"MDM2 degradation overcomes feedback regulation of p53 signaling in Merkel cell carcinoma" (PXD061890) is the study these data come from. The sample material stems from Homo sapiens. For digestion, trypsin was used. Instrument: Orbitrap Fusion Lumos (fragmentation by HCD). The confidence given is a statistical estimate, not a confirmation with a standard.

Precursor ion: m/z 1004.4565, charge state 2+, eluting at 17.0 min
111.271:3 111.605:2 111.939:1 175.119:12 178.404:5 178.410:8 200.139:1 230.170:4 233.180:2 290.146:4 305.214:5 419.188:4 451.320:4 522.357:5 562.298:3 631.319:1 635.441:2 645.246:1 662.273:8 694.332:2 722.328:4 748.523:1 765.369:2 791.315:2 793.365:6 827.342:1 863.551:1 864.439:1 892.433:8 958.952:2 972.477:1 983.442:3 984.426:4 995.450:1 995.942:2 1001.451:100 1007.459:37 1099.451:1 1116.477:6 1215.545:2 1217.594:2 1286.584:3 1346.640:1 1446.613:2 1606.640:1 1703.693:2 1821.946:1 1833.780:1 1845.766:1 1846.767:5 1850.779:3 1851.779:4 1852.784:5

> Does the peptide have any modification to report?
Yes, the peptide is modified: a TMTpro tag on the N-terminus, carbamidomethylation on C2 and carbamidomethylation on C3.

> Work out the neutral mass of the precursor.
The expression (m/z − 1.00728) × 2 evaluates to 2006.898 Da.

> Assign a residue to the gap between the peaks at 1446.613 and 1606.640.
Taking the difference yields 160.027, in agreement with cysteine (C) with carbamidomethylation, residue mass 160.031.

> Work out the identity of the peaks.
{"175.119": "y1+", "290.146": "y2+", "305.214": "intact tag", "419.188": "y3+", "562.298": "b2+", "645.246": "y5-NH3+", "662.273": "y5+", "694.332": "a3+", "722.328": "b3+", "765.369": "a4+", "791.315": "y6+", "793.365": "b4+", "864.439": "a5+", "892.433": "b5+", "983.442": "y8-H2O+", "984.426": "y8-NH3+", "995.450": "parent-H2O++", "995.942": "parent-NH3++", "1001.451": "y8+", "1007.459": "b6+", "1099.451": "y9-NH3+", "1116.477": "y9+", "1215.545": "y10+", "1217.594": "b8+", "1286.584": "y11+", "1346.640": "b9+", "1446.613": "y12+", "1606.640": "y13+", "1833.780": "b13+"}

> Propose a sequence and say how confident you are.
[+304.2071]-PC[+57.0215]C[+57.0215]AVDPIENEEDR
Estimated probability: 99%
Lower-ranked matches: none close

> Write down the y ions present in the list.
y1, y2, y3, y5, y6, y8, y9, y10, y11, y12 and y13.

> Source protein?
E3 ubiquitin-protein ligase UBR4 (UBR4, Q5T4S7), residues 3719 to 3732.

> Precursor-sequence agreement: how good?
The theoretical value, m/z 1004.4572, yields a relative error of -0.7 ppm.

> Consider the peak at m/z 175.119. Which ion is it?
Assignment for m/z 175.119: y1+, i.e. the last residue (R), charge 1+.